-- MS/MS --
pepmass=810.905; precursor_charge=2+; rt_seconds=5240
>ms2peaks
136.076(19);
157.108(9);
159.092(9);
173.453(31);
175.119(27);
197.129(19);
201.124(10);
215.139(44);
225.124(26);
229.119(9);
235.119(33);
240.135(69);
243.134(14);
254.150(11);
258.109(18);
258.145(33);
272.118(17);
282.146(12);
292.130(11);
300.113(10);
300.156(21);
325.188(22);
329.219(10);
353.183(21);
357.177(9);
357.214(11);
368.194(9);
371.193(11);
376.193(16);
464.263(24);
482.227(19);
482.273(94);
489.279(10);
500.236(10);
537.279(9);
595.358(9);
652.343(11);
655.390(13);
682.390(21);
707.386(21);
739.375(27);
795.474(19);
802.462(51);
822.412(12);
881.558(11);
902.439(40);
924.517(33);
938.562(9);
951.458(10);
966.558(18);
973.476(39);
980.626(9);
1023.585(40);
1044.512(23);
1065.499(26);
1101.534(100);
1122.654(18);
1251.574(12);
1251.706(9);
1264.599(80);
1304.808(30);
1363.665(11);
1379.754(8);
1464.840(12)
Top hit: GSIVYGAAYSYLGSGR, probability 99%
Elemental formula: C73H109N19O23 | Monoisotopic mass: 1619.7944 Da | Intensity explained: 38% | Backbone bonds with an ion: 11 of 15 | Protein match: Outer membrane autotransporter barrel domain protein (HMPREF0397_1639, D5REK4)
Fragment annotation: 136.076 [immonium Y], 157.108 [y1-H2O], 175.119 [y1], 240.135 [b3-H2O], 258.145 [b3], 292.130 [internal YGA], 329.219 [a4], 357.214 [b4], 376.193 [y4], 489.279 [y5], 652.343 [y6], 739.375 [y7], 902.439 [y8], 951.458 [b10-H2O], 973.476 [y9], 1044.512 [y10], 1101.534 [y11], 1264.599 [y12], 1363.665 [y13]
Likely co-fragmented peptide: ELGAEVVEISLPHTK, charge 2, m/z 811.44; its peaks: 243.134 [b2], 300.156 [b3], 371.193 [b4], 482.273 [y4], 500.236 [b5], 595.358 [y5], 682.390 [y6], 795.474 [y7], 924.517 [y8], 1023.585 [y9], 1122.654 [y10], 1251.706 [y11], 1379.754 [y13]

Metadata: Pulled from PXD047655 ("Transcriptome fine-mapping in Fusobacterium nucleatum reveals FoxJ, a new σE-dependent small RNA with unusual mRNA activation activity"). The sample comes from Fusobacterium nucleatum subsp. nucleatum ATCC 23726. Experimental condition: strain: ATCC 23726; material: cells; genome: NZ_CP028109.1. Digested with trypsin. Instrument and fragmentation method: Orbitrap Fusion, HCD.